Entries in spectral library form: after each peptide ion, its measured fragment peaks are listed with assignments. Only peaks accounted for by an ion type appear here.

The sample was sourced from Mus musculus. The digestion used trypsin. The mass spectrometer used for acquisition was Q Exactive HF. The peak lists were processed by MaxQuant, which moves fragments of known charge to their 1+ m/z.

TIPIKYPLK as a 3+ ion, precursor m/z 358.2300
147.113 15 y(1)
183.149 35 int(IP-CO)
187.144 100 a(2)
197.128 3 b(2)-H2O
211.144 11 int(IP)
215.139 7 b(2)
242.186 3 y(2)-H2O
260.197 8 y(2)
261.123 2 int(YP)
339.240 8 y(3)-H2O
502.304 10 y(4)-H2O
520.313 14 y(4)
648.409 30 y(5)
712.440 4 int(PIKYPL)
761.493 18 y(6)
858.545 36 y(7)
Certainty: confident, 99%

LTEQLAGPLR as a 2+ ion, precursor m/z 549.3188
175.119 15 y(1)
187.144 21 a(2)
197.128 19 b(2)-H2O
213.087 6 int(TE-H2O)
215.139 17 b(2)
226.119 6 int(AGP)
231.098 7 int(TE)
240.098 12 int(EQ-H2O)
258.109 10 int(EQ)
326.171 13 b(3)-H2O
359.156 8 int(TEQ)
368.229 3 y(3)-NH3
385.256 11 y(3)
425.250 3 y(4)-NH3
442.277 62 y(4)
472.240 11 b(4)
513.315 100 y(5)
585.324 3 b(5)
626.398 58 y(6)
737.430 11 y(7)-NH3
754.457 50 y(7)
865.484 9 y(8)-H2O
883.500 67 y(8)
984.548 25 y(9)
Certainty: confident, 99%